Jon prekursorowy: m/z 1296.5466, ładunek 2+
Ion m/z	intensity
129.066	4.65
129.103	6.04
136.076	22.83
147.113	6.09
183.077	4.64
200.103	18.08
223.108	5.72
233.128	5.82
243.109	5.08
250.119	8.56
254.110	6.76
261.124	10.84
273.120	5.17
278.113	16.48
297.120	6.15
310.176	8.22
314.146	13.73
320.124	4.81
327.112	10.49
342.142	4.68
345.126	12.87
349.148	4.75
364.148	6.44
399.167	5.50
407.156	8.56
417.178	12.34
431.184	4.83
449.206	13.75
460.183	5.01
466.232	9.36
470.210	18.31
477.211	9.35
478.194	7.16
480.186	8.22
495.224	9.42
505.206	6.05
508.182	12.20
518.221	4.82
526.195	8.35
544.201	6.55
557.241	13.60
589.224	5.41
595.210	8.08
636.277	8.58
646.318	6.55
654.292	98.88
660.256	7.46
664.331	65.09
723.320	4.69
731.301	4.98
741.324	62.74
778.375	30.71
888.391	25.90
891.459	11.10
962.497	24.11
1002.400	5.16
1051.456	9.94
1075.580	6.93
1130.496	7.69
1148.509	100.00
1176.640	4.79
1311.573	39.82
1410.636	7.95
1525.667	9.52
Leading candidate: GAGSSYNDDSLDVYPYFSPSC[Carbamidomethyl]YK
Confidence in the match: 99%
Modifications: carbamidomethylation on C21
Calculated mass: 2591.0798 Da
Explained intensity: 61%
Bonds covered: 14 of 22
Neutral mass: 2591.079 Da
Fragment assignments: 129.066 is b2 | 129.103 is y1-H2O | 136.076 is immonium Y | 147.113 is y1 | 233.128 is internal YP-CO | 250.119 is internal YN-CO | 261.124 is internal YP | 273.120 is b4 | 278.113 is internal YN | 310.176 is y2 | 327.112 is internal PSC[Carbamidomethyl]-H2O | 342.142 is b5-H2O | 345.126 is internal PSC[Carbamidomethyl] | 470.210 is y3 | 495.224 is internal PYFS | 505.206 is b6-H2O | 508.182 is internal PSC[Carbamidomethyl]Y | 557.241 is y4 | 636.277 is y5-H2O | 654.292 is y5 | 723.320 is y6-H2O | 741.324 is y6 | 888.391 is y7 | 1051.456 is y8 | 1130.496 is y9-H2O | 1148.509 is y9 | 1311.573 is y10 | 1410.636 is y11 | 1525.667 is y12

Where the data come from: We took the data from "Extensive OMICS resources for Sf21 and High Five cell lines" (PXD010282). Species in the dataset: Spodoptera frugiperda and Trichoplusia ni. Digestion was done with trypsin. Processing: isotope clusters collapsed and converted to charge 1; other peaks left as measured.